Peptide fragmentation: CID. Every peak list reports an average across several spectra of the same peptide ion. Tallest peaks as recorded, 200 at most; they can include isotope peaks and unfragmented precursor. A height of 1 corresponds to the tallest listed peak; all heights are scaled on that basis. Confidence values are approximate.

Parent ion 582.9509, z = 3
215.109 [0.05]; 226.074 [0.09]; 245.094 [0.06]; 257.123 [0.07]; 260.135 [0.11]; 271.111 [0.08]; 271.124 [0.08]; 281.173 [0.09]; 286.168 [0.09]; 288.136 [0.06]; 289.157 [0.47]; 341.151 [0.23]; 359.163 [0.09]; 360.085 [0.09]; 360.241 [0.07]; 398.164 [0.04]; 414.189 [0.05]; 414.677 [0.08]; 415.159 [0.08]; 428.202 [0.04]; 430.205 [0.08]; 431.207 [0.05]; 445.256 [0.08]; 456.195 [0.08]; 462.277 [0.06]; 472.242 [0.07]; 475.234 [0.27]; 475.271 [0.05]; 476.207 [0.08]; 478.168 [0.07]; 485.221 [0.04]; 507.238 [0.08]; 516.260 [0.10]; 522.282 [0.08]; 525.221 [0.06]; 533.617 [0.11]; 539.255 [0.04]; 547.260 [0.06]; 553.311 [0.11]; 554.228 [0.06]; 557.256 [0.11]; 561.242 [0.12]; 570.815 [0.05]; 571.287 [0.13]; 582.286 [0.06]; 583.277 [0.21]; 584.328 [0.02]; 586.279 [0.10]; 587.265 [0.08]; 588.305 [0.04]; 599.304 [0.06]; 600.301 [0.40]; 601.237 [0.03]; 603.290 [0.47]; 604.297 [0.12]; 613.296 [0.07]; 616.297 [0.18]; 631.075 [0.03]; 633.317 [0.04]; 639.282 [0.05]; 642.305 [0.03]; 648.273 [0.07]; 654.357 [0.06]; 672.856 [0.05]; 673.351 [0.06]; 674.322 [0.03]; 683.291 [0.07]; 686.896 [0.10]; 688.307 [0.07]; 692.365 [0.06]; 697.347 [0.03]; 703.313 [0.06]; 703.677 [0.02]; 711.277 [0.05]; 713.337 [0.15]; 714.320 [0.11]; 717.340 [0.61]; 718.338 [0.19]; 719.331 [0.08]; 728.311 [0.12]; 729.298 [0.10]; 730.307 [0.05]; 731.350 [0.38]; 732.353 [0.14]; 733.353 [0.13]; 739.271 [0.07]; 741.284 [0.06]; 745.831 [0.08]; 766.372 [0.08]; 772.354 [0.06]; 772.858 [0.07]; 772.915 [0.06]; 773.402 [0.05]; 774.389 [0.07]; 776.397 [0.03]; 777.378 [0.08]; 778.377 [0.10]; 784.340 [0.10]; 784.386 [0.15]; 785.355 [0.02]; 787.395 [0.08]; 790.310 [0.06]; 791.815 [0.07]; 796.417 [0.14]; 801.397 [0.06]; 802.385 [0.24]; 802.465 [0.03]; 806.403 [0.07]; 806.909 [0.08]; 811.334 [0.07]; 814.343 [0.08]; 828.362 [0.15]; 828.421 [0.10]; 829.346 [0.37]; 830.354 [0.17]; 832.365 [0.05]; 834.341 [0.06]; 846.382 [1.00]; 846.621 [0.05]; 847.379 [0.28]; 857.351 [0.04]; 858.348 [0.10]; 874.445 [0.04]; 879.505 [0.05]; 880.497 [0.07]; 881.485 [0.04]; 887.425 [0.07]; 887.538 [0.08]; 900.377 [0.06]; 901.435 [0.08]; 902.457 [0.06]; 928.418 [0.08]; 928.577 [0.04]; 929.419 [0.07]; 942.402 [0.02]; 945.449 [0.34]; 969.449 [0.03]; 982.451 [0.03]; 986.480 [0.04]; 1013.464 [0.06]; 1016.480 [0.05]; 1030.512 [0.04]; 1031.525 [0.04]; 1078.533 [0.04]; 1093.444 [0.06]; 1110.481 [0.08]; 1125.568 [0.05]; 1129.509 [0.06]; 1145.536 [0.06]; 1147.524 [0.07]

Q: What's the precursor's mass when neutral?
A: 1745.831 Da, the result of (m/z minus 1.00728) times 3.

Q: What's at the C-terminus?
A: Arginine [R].

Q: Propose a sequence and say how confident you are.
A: WTALQMAVENQWGGR
Probability: 99%
Could also be: n/a

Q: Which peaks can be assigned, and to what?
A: 215.11 y2-NH3; 260.14 a2; 286.17 int(TAL); 288.14 b2; 289.16 y3; 341.15 b3-H2O; 359.16 b3; 414.19 int(AVEN); 414.68 y7-H2O^2; 430.21 int(QMAV); 431.21 int(QMAV) iso1; 472.24 b4; 475.23 y4; 586.28 y5-NH3; 600.30 b5; 603.29 y5; 604.30 y5 iso1; 713.34 b6-H2O; 714.32 b6-NH3; 717.34 y6; 718.34 y6 iso1; 719.33 y6 iso2; 731.35 b6; 732.35 b6 iso1; 733.35 b6 iso2; 772.35 y14-NH3^2; 772.86 y14-NH3^2 iso1; 774.39 a7; 784.39 b7-H2O; 785.36 b7-NH3; 802.39 b7; 828.36 y7-H2O; 829.35 y7-NH3; 830.35 y7-NH3 iso1; 846.38 y7; 847.38 y7 iso1; 901.44 b8; 928.42 y8-NH3; 929.42 y8-NH3 iso1; 945.45 y8; 1013.46 b9-NH3; 1016.48 y9; 1030.51 b9; 1031.53 b9 iso1; 1129.51 y10-H2O; 1147.52 y10

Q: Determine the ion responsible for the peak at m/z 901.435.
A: At m/z 901.435: b8, corresponding to the first 8 residues (WTALQMAV), charge 1+.

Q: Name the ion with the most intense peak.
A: At m/z 846.382 the ion is y7, which denotes the last 7 residues (ENQWGGR), charge 1+.

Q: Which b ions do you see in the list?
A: b2, b3, b4, b5, b6, b7, b8 and b9.

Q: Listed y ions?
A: y3, y4, y5, y6, y7, y8, y9 and y10.